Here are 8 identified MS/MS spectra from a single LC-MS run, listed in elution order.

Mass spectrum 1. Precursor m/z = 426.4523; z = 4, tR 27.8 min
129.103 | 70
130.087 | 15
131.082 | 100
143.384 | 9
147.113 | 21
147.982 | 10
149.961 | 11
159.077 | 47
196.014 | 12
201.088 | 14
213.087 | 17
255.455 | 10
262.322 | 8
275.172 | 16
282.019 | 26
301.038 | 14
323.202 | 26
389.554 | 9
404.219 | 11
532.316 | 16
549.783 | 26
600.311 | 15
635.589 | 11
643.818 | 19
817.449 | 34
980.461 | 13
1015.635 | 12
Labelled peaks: 147.11 y(1) +K; 275.17 y(3) +GA; 404.22 y(4) +E; 532.32 y(5) +K; 323.20 y(6)++ +I; 817.45 y(8) +GD; 549.78 y(11)++ +SGH; 600.31 y(12)++ +T; 643.82 y(13)++ +S; 159.08 b(2) +SA; 129.10 y(1)-H2O; 130.09 y(1)-NH3; 131.08 a(2); 201.09 AE internal
First choice: SAEESTSGHGDIKEGAK
How sure: 0.99
Molecular formula: C68H111N21O30; Intensity explained: 73%; Cleavages seen: 10 of 16; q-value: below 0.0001; Order taken from the database: S1-A2, S7-H9, G10-D11, G15-A16

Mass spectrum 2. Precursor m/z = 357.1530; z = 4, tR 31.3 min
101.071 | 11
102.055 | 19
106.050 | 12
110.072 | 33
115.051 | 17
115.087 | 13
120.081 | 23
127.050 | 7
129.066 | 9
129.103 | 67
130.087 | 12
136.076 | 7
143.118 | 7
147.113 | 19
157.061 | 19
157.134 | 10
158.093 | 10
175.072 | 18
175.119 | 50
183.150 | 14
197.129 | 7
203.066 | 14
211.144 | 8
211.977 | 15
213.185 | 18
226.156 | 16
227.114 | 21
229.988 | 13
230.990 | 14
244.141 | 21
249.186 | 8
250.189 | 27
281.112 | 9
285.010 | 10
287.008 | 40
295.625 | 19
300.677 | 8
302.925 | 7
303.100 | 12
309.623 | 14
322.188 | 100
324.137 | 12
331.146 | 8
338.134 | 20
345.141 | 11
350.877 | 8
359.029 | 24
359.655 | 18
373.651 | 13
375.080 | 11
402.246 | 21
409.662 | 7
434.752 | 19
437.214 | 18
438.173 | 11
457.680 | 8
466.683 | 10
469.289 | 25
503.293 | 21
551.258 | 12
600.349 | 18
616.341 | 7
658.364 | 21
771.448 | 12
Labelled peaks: 175.12 y(1) +R; 322.19 y(2) +F; 437.21 y(3) +D; 551.26 y(5) +GG; 115.05 b(2) +GG; 309.62 b(7)++; 338.13 b(8)++ +G; 373.65 b(9)++ +A; 438.17 b(10)++ +E; 466.68 b(11)++ +G; 158.09 y(1)-NH3; 457.68 b(11)-H2O++; 102.06 Imm-E; 110.07 Imm-H; 120.08 Imm-F
First choice: GGGDHGHGAEGGDFR
How sure: 0.99
Molecular formula: C57H80N22O22; Intensity explained: 32%; Cleavages seen: 9 of 14; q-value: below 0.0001; Protein: Transmembrane protein (At4g00585, Q8VZT9); Order taken from the database: G3-H7

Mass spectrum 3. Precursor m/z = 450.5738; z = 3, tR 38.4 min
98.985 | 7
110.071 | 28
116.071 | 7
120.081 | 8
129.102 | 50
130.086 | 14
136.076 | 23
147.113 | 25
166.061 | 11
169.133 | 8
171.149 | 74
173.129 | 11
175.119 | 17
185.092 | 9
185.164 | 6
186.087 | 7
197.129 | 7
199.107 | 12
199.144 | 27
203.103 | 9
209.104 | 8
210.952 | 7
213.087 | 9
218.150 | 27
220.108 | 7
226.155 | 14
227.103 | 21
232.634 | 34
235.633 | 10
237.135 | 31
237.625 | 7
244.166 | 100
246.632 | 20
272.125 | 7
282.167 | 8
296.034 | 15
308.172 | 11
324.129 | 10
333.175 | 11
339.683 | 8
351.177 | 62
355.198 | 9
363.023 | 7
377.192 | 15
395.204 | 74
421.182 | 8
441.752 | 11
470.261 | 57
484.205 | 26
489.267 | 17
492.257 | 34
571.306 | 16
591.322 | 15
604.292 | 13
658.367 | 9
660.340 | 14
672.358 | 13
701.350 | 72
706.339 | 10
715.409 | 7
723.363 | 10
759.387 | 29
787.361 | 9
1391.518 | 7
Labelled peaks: 147.11 y(1) +K; 244.17 y(2) +P; 470.26 y(4) +PE; 235.63 y(4)++; 571.31 y(5) +T; 672.36 y(6) +T; 759.39 y(7) +S; 237.14 b(2) +VH; 308.17 b(3) +A; 395.20 b(4) +S; 492.26 b(5) +P; 246.63 b(5)++; 591.32 b(6) +V; 339.68 b(7)++ +S; 129.10 y(1)-H2O; 130.09 y(1)-NH3; 226.16 y(2)-H2O; 355.20 y(3)-H2O; 377.19 b(4)-H2O; 237.63 b(5)-H2O++; 660.34 b(7)-H2O; 169.13 PV-CO internal; 185.09 SP internal; 197.13 PV internal; 199.11 TP internal; 203.10 TT internal; 209.10 HA internal; 227.10 PE internal; 110.07 Imm-H
First choice: VHASPVSTTPEPK
How sure: 0.99
Molecular formula: C59H96N16O20; Intensity explained: 53%; Cleavages seen: 10 of 12; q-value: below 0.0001; Order taken from the database: V1-H2, P10-E11

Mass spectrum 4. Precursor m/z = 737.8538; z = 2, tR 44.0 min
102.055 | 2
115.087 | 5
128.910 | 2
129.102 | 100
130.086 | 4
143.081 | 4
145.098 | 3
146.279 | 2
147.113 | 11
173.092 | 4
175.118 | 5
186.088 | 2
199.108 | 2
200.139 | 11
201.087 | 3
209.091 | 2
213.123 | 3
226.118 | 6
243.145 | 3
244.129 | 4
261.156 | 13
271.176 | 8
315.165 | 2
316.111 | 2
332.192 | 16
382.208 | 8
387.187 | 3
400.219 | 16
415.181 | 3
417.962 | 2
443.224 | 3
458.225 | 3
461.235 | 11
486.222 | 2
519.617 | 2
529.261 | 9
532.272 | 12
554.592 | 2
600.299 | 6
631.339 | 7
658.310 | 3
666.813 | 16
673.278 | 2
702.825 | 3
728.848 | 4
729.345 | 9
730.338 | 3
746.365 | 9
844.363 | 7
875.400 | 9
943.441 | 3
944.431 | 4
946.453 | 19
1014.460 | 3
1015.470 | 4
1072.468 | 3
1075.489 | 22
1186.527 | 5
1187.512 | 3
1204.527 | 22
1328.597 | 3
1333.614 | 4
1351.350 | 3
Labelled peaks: 147.11 y(1) +K; 261.16 y(2) +N; 332.19 y(3) +A; 461.24 y(4) +E; 532.27 y(5) +A; 631.34 y(6) +V; 746.37 y(7) +D; 875.40 y(8) +E; 946.45 y(9) +A; 1075.49 y(10) +E; 1204.53 y(11) +E; 666.81 y(12)++ +K; 143.08 b(2) +AA; 271.18 b(3) +K; 400.22 b(4) +E; 529.26 b(5) +E; 600.30 b(6) +A; 729.35 b(7) +E; 844.36 b(8) +D; 943.44 b(9) +V; 1328.60 b(13); 129.10 y(1)-H2O; 130.09 y(1)-NH3; 243.15 y(2)-H2O; 244.13 y(2)-NH3; 315.17 y(3)-NH3; 443.22 y(4)-H2O; 1186.53 y(11)-H2O; 1187.51 y(11)-NH3; 658.31 y(12)-NH3++; 382.21 b(4)-H2O; 115.09 a(2); 728.85 p-H2O++; 173.09 EA-CO internal; 186.09 AN internal; 200.14 AK internal; 201.09 EA internal; 316.11 AED internal; 387.19 KEE internal; 415.18 AEDV internal; 458.23 AKEE internal; 102.06 Imm-E
First choice: AAKEEAEDVAEANK
How sure: 0.99
Molecular formula: C60H99N17O26; Intensity explained: 87%; Cleavages seen: 12 of 13; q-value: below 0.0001; Order taken from the database: none

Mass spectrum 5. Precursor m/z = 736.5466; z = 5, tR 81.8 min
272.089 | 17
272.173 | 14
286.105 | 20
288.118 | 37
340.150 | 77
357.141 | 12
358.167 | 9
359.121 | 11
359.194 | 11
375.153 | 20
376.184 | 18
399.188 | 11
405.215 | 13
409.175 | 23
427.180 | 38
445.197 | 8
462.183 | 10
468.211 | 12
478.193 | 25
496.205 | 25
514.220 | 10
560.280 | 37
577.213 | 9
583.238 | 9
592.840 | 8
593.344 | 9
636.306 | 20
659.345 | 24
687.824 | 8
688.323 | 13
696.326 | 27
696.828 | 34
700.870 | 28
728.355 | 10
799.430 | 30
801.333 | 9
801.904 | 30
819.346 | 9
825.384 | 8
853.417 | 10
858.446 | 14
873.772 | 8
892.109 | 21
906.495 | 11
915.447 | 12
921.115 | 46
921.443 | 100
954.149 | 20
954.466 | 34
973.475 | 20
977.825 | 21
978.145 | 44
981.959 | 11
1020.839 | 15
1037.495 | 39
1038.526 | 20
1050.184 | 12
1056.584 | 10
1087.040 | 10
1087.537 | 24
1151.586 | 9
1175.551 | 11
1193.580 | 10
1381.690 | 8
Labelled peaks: 376.18 y(4); 799.43 y(8); 1056.58 y(10) +EK; 592.84 y(11)++ +K; 700.87 y(13)++ +SE; 801.90 y(15)++ +SD; 858.45 y(16)++ +L; 973.48 y(18)++ +DD; 1037.50 y(20)++ +GA; 1087.04 y(21)++ +V; 892.11 y(26)+++; 921.12 y(27)+++ +S; 954.15 y(28)+++ +V; 977.83 y(29)+++ +A; 1020.84 y(30)+++ +E; 358.17 b(3) +ELD; 445.20 b(4) +S; 819.35 b(8); 340.15 b(3)-H2O; 427.18 b(4)-H2O; 514.22 b(5)-H2O; 801.33 b(8)-H2O; 359.12 GADD internal; 375.15 SSEA internal; 593.34 y(11)++ iso1; 921.44 y(27)+++ iso1; 1087.54 y(21)++ iso1
First choice: ELDSSSEAVSGNSDKVGADDLSDSEKEKPNLVGDGK
How sure: 0.90
Molecular formula: C149H244N42O66; Intensity explained: 51%; Cleavages seen: 17 of 35; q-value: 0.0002; Order taken from the database: E1-D3, G11-K15, G17-A18, S22-D23, S24-E25, E27-K28, P29-V32, G33-K36

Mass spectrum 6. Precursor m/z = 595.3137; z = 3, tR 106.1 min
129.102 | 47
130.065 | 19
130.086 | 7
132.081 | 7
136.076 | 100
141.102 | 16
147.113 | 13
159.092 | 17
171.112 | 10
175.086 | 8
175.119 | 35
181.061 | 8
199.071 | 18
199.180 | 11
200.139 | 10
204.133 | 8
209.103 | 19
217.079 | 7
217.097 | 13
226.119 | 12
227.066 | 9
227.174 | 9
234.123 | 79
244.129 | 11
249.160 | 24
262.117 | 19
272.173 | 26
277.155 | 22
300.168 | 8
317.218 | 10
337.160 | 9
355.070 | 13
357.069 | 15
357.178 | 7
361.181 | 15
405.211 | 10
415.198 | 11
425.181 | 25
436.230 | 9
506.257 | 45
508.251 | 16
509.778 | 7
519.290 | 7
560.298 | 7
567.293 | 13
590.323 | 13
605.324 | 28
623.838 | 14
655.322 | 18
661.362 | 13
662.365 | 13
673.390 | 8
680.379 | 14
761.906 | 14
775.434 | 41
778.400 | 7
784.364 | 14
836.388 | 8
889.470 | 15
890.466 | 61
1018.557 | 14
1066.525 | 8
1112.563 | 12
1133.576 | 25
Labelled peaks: 175.12 y(1) +R; 405.21 y(3) +TE; 506.26 y(4) +T; 605.32 y(5) +V; 775.43 y(7) +GL; 890.47 y(8) +D; 1018.56 y(9) +K; 509.78 y(9)++; 1133.58 y(10) +D; 567.29 y(10)++; 623.84 y(11)++ +I; 680.38 y(12)++ +L; 761.91 y(13)++ +Y; 262.12 b(2) +NF; 425.18 b(3) +Y; 1066.53 b(9); 234.12 a(2); 171.11 GL internal; 199.18 LI-CO internal; 227.17 LI internal; 244.13 DK internal; 249.16 YL-CO internal; 277.16 YL internal; 136.08 Imm-Y
First choice: NFYLIDKDGLVTTER
How sure: 0.99
Molecular formula: C80H126N20O26; Intensity explained: 56%; Cleavages seen: 12 of 14; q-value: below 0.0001; Order taken from the database: N1-F2, T13-E14
Probable co-eluting peptide: AHQVVEDGYEFFADR [z=3] - 209.10 b(2); 337.16 b(3); 361.18 y(3); 436.23 b(4); 508.25 y(4); 655.32 y(5); 784.36 y(6); 836.39 b(8)

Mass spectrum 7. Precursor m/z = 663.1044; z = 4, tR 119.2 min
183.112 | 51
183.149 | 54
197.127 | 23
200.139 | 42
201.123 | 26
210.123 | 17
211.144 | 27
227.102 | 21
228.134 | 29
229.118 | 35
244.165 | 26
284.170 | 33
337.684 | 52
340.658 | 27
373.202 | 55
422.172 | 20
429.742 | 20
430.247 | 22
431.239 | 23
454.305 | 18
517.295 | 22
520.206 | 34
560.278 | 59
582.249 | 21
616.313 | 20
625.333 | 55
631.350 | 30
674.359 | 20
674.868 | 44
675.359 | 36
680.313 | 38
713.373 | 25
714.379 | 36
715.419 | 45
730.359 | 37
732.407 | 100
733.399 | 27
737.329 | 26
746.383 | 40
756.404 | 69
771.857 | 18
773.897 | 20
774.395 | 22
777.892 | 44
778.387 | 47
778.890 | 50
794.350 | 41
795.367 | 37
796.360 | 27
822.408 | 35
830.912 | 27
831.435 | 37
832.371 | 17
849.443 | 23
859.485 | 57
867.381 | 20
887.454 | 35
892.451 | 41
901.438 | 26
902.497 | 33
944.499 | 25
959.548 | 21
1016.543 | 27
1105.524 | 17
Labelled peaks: 284.17 y(2) +HK; 431.24 y(3) +F; 631.35 y(5) +SI; 732.41 y(6) +T; 902.50 y(8) +AV; 1016.54 y(9) +N; 773.90 y(14)++; 830.91 y(15)++ +N; 887.45 y(16)++ +I; 228.13 b(2) +QV; 714.38 y(6)-H2O; 822.41 y(15)-NH3++; 210.12 b(2)-H2O; 674.36 b(6)-H2O; 337.68 b(6)-H2O++; 746.38 b(7)-NH3; 373.20 b(7)-H2O++; 429.74 b(8)-H2O++; 901.44 b(17)-NH3++; 200.14 a(2); 430.25 b(8)-H2O++ iso1; 774.40 y(14)++ iso1
First choice: QVIVDHALINGESEKNAVTSIFHK
How sure: 0.90
Molecular formula: C117H189N33O37; Intensity explained: 35%; Cleavages seen: 10 of 23; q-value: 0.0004; Order taken from the database: Q1-V2, I3-L8, G11-K15, A17-V18, S20-I21, H23-K24

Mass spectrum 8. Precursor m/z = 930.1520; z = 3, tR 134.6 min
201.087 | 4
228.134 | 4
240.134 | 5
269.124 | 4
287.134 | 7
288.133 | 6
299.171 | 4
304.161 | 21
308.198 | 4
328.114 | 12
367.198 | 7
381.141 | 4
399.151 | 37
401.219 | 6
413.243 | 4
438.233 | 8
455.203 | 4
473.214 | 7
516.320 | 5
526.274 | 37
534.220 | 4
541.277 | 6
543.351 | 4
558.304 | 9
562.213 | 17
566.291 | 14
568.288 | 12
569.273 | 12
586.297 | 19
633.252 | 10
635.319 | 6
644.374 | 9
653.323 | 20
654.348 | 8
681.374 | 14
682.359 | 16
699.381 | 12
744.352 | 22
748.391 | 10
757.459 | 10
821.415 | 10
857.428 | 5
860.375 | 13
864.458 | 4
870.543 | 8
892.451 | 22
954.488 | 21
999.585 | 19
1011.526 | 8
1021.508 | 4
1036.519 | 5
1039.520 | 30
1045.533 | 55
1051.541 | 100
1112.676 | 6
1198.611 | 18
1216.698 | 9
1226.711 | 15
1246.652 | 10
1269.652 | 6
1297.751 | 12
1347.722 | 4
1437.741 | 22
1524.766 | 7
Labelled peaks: 304.16 y(2) +ER; 744.35 y(6); 857.43 y(7) +L; 954.49 y(8) +P; 1051.54 y(9) +P; 526.27 y(9)++; 1198.61 y(10) +F; 1269.65 y(11) +A; 1437.74 y(13) +PA; 1524.77 y(14) +S; 1045.53 y(20)++; 287.13 b(3) +ANT; 473.21 b(4) +W; 586.30 b(5) +L; 699.38 b(6) +I; 1036.52 y(20)-H2O++; 269.12 b(3)-H2O; 455.20 b(4)-H2O; 568.29 b(5)-H2O; 569.27 b(5)-NH3; 681.37 b(6)-H2O; 682.36 b(6)-NH3; 1246.65 b(12)-H2O; 558.30 a(5); 240.13 PAA internal; 288.13 TW internal; 308.20 IPP internal; 367.20 PPTA internal; 401.22 TWL internal; 438.23 PPTAA internal; 566.29 PPTAAQ internal
First choice: ANTWLIPPTAAQSPAAFPPLPVEDER
How sure: 0.99
Molecular formula: C128H194N32O38; Intensity explained: 59%; Cleavages seen: 13 of 25; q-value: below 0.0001; Order taken from the database: A1-T3, P7-Q12, P14-A15, P21-D24, E25-R26

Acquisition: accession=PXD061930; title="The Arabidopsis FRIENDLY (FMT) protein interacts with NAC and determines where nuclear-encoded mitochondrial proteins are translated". Sample organism: Arabidopsis thaliana. Protein cleavage by trypsin. Spectra from Q Exactive Plus.